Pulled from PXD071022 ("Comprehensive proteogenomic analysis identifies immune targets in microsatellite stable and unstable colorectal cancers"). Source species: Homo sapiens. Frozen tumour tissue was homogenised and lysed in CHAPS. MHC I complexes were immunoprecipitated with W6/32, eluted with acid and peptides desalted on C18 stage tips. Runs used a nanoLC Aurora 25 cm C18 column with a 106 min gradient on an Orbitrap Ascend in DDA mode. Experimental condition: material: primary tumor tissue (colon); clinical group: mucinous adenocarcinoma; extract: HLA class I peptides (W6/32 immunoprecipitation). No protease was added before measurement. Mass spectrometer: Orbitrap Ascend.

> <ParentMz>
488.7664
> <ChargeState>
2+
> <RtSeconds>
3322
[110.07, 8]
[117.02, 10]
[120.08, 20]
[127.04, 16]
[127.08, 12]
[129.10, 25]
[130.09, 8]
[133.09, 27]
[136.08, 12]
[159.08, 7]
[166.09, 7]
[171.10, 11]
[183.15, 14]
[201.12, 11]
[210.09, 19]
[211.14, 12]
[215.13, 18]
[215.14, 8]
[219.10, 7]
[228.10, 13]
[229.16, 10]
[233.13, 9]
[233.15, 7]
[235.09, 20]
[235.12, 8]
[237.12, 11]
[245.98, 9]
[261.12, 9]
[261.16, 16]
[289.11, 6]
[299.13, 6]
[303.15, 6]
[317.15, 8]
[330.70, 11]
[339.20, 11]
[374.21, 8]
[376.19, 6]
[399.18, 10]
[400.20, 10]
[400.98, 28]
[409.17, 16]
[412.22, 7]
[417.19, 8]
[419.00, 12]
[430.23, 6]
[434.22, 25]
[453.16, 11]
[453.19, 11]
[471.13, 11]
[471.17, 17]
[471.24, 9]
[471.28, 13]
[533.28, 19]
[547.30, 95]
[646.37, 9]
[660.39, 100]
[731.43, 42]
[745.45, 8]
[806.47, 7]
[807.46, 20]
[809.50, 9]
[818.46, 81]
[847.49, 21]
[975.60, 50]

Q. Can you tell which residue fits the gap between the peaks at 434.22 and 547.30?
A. Subtraction gives 113.08, which matches the residue mass of leucine or isoleucine (L/I) (113.08).

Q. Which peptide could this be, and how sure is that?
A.
- GTSALIRQM (99%)

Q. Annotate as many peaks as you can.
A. 159.08 b2, 228.10 b3-H2O, 299.13 b4-H2O, 317.15 b4, 330.70 y5(2+), 412.22 b5-H2O, 417.19 y3-NH3, 430.23 b5, 434.22 y3, 547.30 y4, 660.39 y5, 731.43 y6, 818.46 y7

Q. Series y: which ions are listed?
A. y3, y4, y5, y6 and y7.

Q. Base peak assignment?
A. The peak at m/z 660.39 is the ion y5, which here means the last 5 residues (LIRQM), charge 1+.

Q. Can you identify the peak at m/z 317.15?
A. The peak at m/z 317.15 is the ion b4, which here means the first 4 residues (GTSA), charge 1+.

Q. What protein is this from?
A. MAP7 domain-containing protein 3 (MAP7D3, Q8IWC1), residues 192 to 200.